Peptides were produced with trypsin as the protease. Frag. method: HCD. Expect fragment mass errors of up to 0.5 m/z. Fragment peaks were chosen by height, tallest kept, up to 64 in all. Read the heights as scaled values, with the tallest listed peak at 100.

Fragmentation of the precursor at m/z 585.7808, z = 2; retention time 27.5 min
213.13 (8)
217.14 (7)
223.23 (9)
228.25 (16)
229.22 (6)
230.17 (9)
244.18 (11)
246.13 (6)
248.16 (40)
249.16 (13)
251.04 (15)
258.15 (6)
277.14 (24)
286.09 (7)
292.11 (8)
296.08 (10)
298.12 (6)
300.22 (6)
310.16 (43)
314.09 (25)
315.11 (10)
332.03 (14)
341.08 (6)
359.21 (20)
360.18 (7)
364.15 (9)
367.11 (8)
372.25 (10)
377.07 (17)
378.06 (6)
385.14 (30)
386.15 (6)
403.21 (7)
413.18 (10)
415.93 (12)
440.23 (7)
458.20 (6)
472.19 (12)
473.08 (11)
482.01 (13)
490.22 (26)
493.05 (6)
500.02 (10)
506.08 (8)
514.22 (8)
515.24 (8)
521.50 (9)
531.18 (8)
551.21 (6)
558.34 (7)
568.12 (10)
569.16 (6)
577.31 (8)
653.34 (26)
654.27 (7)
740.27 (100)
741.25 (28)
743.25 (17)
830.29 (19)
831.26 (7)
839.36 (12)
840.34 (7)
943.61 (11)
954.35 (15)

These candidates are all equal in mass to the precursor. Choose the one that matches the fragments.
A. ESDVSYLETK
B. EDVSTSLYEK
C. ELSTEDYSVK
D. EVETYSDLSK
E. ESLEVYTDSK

A, which is ESDVSYLETK. Matching b and y ions: 10 for A, 2 for B, 3 for C, 3 for D and 4 for E.

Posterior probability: 99%
Ion assignments:
740.27	y6
248.16	y2
741.25	y6 isotope
653.34	y5
490.22	y4
314.09	b3-H2O
377.07	y3
954.35	y8
332.03	b3
839.36	y7
472.19	y4-H2O
413.18	b4-H2O
217.14	b2
654.27	y5 isotope
840.34	y7 isotope
403.21	a4